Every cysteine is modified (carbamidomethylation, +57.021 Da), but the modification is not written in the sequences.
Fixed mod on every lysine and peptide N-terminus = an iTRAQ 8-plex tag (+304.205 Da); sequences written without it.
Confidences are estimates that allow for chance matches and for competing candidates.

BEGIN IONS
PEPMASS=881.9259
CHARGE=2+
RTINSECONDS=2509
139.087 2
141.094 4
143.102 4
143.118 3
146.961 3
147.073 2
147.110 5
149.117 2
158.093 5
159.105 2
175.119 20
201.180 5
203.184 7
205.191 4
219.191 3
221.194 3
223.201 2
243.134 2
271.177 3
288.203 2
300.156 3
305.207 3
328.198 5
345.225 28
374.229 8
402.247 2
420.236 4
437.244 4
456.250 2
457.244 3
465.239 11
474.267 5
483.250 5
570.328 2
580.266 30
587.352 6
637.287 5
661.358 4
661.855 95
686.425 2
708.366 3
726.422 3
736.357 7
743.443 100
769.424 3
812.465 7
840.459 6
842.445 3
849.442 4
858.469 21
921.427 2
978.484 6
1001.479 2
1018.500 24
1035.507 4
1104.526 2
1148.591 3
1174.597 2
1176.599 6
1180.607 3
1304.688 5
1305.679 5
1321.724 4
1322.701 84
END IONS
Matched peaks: 175.119 y1 +R, 288.203 y2 +L, 402.247 y3 +N, 921.427 y7, 420.236 b1 +N(+0.98), 158.093 y1-NH3, 271.177 y2-NH3
Call: N(+0.98)DLGHPFCDNLR (prob. 40%)

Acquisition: Sample: Sus scrofa domesticus. Conditions of this sample: run type: fraction series; strain: Duroc x Landrace x Large White crossbred; material: longissimus dorsi skeletal muscle; multiplexed diets: control (1.31% lysine), lysine deficiency (0.83% lysine), lysine rescue, pooled reference; fraction: 10. Proteins were proteolysed with trypsin. Peptides were fragmented with HCD and the spectra were recorded on Orbitrap Fusion.